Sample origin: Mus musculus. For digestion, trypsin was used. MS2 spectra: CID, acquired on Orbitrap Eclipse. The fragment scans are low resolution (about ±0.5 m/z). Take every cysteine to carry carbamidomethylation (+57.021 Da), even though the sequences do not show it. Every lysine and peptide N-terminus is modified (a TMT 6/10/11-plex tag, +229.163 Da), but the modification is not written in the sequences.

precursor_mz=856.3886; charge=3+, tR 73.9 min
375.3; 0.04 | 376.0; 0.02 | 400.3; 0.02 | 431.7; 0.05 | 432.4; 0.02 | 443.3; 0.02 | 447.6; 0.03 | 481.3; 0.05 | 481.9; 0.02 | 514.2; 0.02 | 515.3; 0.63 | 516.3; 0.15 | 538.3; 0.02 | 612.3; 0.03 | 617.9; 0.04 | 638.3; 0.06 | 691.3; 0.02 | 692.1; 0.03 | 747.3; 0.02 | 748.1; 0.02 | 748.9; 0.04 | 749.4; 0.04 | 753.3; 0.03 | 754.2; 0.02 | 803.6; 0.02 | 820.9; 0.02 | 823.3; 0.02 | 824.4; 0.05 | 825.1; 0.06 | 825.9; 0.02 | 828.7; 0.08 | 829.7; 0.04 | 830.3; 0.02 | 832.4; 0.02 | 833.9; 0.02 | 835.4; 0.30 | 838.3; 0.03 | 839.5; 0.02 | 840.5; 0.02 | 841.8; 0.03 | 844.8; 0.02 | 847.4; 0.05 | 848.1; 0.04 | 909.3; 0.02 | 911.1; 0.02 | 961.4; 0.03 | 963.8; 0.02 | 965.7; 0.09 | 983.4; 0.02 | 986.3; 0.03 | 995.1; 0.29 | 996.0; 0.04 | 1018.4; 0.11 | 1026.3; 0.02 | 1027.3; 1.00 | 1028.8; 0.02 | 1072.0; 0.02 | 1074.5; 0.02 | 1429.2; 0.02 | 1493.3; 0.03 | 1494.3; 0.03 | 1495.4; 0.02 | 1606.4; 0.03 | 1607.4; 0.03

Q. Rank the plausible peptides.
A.
- IGDPHLVICM[Oxidation]DCSADTM[Oxidation]TNR | 99%

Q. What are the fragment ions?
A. y17++ 1027.3; b3 515.3; b3 13C 516.3; y17-NH3++ or y17-H2O++ 1018.4; b15++ 965.7; b12++ 828.7; y5 638.3; b6++ 431.7; b7++ 481.3; y7 824.4; b9++ 617.9; b11++ 748.9; b5++ 375.3; b5 749.4; y6 753.3; b7 961.4; b4 612.3; b10++ 691.3; b2 400.3; y6 13C 754.2

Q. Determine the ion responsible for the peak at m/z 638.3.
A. The signal at m/z 638.3 is annotated y5: the last 5 residues (TMTNR), charge 1+.